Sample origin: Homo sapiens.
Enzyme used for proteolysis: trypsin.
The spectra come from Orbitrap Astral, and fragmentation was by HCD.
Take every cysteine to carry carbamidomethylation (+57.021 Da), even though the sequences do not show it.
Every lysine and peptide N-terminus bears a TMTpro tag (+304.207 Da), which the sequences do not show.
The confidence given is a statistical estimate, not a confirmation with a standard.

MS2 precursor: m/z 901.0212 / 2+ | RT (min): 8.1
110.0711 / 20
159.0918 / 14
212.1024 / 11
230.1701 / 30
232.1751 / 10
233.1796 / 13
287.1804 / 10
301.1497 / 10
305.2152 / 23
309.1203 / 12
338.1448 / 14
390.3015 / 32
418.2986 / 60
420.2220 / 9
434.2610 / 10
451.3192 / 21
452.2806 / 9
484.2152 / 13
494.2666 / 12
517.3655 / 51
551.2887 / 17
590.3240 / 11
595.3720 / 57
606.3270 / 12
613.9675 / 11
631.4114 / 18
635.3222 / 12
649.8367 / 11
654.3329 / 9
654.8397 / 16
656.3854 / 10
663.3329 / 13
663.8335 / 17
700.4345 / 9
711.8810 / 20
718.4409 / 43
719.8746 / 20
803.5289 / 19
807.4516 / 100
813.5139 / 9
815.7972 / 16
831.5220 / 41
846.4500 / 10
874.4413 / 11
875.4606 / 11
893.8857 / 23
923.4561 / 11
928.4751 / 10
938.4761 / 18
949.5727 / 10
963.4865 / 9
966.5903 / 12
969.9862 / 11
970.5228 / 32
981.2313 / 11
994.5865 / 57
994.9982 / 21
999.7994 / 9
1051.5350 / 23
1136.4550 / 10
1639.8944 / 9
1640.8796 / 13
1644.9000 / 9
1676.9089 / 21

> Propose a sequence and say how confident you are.
LVNSLYPDGSK, 99%

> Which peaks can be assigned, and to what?
VNS internal 301.1497
cleaved tag 305.2152
a1 390.3015
b1 418.2986
y1 451.3192
b2 517.3655
y3 595.3720
b3 631.4114
b4-H2O 700.4345
b4 718.4409
a5 803.5289
y5 807.4516
b5-H2O 813.5139
b5 831.5220
a6 966.5903
y6 970.5228
b6 994.5865

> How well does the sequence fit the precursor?
The calculated value is m/z 901.0212, and the resulting error is 0.0 ppm.